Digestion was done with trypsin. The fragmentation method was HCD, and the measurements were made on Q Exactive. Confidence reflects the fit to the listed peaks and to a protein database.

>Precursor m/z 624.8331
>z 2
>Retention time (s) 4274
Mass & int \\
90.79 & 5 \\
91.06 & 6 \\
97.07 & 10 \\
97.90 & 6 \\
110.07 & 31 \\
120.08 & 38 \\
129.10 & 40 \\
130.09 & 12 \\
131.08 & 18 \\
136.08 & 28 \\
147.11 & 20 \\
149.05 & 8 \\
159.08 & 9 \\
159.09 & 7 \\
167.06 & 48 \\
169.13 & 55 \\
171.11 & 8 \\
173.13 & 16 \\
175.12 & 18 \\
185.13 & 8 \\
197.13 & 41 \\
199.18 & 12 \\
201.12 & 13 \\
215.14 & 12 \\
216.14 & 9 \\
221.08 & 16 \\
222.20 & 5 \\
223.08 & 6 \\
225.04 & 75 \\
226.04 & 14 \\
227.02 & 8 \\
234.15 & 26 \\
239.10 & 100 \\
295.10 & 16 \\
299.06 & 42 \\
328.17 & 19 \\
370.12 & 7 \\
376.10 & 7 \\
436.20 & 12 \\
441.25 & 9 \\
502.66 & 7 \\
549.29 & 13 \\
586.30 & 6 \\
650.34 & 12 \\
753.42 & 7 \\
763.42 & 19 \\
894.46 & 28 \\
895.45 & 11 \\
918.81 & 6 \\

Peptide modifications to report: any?
The answer is no.

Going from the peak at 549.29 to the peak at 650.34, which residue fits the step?
Observed 101.05, residue mass 101.05, matched to threonine (T).

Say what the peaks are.
y1 147.11
y2 234.15
y4 436.20
y5 549.29
y6 650.34
y7 763.42
y8 894.46
b2 159.08
y1-H2O 129.10
y1-NH3 130.09
y2-H2O 216.14
a2 131.08

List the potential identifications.
SAPVMLTLSDSK [0.99]

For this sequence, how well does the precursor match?
The theoretical value, m/z 624.8288, yields a relative error of +6.8 ppm.